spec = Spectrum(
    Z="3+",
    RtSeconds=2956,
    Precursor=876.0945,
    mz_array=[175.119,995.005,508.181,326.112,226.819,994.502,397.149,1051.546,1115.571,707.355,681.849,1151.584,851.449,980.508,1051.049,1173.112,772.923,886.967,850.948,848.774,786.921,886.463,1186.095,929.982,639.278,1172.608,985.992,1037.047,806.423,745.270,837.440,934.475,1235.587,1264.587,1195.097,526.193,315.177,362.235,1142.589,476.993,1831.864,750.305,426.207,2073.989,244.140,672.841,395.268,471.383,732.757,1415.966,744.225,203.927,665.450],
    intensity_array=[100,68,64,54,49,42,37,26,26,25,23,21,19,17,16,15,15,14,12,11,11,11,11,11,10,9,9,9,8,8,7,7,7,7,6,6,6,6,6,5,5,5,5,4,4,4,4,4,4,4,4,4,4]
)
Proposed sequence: [+304.2071]-GETDVQNASRPIQASEIEAC[+47.9847]R (prob. 0.90)
Elemental formula: C99[13C]7H177N31[15N]2O42S
Precursor mass error: -0.3 ppm
Matched intensity: 73%
Source protein: Phosphate-binding protein (pstS, Q6MMH3)
Position in protein: 71-91
Precursor neutral mass: 2625.262 Da
Peaks accounted for: 175.12 [y1] | 244.14 [int SR] | 315.18 [int ASR] | 326.11 [y2] | 362.24 [b1] | 397.15 [y3] | 508.18 [y4-H2O] | 526.19 [y4] | 639.28 [y5] | 672.84 [b10-H2O 2+] | 681.85 [b10 2+] | 707.36 [b4] | 750.31 [y6-H2O] | 786.92 [b12 2+] | 806.42 [b5] | 850.95 [b13 2+] | 851.45 [b13 2+ 13C] | 886.46 [b14 2+] | 886.97 [b14 2+ 13C] | 929.98 [b15 2+] | 934.48 [b6] | 985.99 [b16-NH3 2+] | 994.50 [b16 2+] | 995.01 [b16 2+ 13C] | 1051.05 [b17 2+] | 1051.55 [b17 2+ 13C] | 1115.57 [b18 2+] | 1264.59 [y11]

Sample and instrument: The protease here was trypsin. Acquired on Orbitrap Fusion Lumos.